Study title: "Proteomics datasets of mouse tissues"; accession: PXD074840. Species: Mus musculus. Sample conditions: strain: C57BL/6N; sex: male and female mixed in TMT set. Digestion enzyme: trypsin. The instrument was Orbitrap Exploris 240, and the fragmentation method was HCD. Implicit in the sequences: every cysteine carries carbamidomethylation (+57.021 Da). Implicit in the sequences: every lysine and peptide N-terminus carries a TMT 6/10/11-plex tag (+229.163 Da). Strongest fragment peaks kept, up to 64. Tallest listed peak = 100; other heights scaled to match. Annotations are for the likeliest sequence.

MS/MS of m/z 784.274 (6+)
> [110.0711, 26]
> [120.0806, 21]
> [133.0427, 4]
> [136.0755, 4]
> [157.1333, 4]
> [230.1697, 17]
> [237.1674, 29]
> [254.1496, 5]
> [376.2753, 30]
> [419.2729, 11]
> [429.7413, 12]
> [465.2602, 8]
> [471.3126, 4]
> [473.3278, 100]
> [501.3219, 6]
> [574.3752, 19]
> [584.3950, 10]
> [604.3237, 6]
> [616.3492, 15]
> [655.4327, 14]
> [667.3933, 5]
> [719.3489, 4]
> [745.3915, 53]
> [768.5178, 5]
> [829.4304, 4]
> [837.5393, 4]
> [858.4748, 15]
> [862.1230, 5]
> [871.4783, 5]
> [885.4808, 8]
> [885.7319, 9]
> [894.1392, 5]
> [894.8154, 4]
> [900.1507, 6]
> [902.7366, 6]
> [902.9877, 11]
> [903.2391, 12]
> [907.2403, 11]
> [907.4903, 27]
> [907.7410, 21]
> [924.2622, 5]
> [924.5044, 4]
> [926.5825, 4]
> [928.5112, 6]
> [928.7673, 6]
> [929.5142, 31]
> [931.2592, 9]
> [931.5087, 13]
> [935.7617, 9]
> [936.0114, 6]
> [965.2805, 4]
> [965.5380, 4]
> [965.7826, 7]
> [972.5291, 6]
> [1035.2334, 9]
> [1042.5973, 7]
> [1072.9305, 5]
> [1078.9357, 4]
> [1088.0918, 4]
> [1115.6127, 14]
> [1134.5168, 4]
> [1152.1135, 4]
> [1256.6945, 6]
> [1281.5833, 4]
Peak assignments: y2 at 473.3278 | b5 at 745.3915 | b7 at 929.5142 | y1 at 376.2753 | y2++ at 237.1674 | imm(H) at 110.0711 | imm(F) at 120.0806 | y3 at 574.3752 | cleaved tag at 230.1697 | b6 at 858.4748 | b4 at 616.3492 | b24+++ at 1115.6127 | b22+++ at 1035.2334 | b8 at 1042.5973 | b10 at 1256.6945 | b3 at 501.3219 | b23+++ at 1072.9305
Call: SLADELALVDVLEDKLKGEMMDLQHGSLFLQTPK
Confidence: highly likely
PTMs: only the fixed ones
Elemental formula: C199[13C]16H355N45[15N]4O62S2
Explained intensity: 54%
Bonds covered: 13 of 33
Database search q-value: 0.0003
From protein: L-lactate dehydrogenase B chain (Ldhb, P16125)
Residues whose order the peaks leave open: S1-A3, V9-D10, V11-D22, H25-Q31
Probably mixed in: AGLLALSALTFAGLCYFNYHDVGICR (4+), giving b3 at 471.3126 | b4 at 584.3950 | y5 at 604.3237 | b5 at 655.4327 | y6 at 719.3489 | b6 at 768.5178 | b8 at 926.5825